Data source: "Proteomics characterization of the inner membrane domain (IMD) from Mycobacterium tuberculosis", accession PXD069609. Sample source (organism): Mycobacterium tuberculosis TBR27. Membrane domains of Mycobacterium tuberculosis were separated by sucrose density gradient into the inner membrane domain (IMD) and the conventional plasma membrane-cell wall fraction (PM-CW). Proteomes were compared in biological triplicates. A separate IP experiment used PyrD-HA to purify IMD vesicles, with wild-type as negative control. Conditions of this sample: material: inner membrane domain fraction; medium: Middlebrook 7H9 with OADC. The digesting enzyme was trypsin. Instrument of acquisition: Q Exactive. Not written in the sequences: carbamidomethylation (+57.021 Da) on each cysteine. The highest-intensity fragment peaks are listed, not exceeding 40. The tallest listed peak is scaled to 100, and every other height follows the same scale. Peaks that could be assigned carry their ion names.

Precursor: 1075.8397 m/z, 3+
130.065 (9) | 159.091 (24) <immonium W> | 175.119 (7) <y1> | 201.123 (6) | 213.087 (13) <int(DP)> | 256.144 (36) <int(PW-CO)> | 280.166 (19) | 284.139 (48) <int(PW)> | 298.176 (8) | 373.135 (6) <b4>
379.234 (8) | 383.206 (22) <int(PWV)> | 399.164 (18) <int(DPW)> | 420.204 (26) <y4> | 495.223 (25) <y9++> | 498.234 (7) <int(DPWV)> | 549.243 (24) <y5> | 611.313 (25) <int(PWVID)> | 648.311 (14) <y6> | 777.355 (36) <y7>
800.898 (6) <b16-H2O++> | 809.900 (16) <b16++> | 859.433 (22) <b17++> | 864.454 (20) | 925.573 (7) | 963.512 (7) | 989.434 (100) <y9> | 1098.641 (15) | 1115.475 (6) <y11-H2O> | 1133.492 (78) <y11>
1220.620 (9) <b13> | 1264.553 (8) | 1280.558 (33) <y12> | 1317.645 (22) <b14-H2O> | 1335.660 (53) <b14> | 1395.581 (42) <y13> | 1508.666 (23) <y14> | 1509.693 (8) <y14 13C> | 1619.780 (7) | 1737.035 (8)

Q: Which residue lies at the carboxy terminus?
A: Arginine (R)

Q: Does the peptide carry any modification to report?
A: No, none.

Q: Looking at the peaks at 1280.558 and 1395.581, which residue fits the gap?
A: For a gap of 115.023, the match is aspartate (D), with residue mass 115.027.

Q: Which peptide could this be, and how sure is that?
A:
1) EDGAVGILHASGLDPWVIDFGSPDEVEGGMR (99%)